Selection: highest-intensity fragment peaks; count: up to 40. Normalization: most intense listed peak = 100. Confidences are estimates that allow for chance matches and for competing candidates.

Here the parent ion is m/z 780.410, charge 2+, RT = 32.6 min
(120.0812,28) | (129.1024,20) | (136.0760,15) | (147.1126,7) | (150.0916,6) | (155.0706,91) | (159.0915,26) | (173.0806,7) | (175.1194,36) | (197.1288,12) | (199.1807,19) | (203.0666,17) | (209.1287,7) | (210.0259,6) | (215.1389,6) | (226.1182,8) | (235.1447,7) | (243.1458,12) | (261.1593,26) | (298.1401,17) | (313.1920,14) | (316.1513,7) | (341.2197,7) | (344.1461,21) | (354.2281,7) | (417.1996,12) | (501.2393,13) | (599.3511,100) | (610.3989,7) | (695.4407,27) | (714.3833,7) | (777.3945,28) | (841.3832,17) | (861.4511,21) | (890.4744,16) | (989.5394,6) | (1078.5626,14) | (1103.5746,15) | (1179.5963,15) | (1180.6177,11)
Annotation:
175.1194	y1+
599.3511	y5+
714.3833	y6+
861.4511	y7+
989.5394	y8+
1103.5746	y9+
344.1461	b3+
203.0666	a2+
316.1513	a3+
341.2197	int. ILN
120.0812	F immonium
Candidates, best first: {"DDILNKFDPVVER": "near certain"}
Mods: none; Elemental formula: C69H110N18O23; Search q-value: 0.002; Order taken from the database: D1-I3, P9-E12

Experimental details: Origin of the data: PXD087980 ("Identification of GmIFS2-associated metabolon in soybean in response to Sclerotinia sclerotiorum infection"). Origin (species): Glycine max. Sample details: strain: Williams 82; material: stem; genotype: GmIFS2-YFP transgenic; treatment: Sclerotinia sclerotiorum infection; extract: anti-GFP co-immunoprecipitation. Enzyme: trypsin. The peptides were measured on Q Exactive.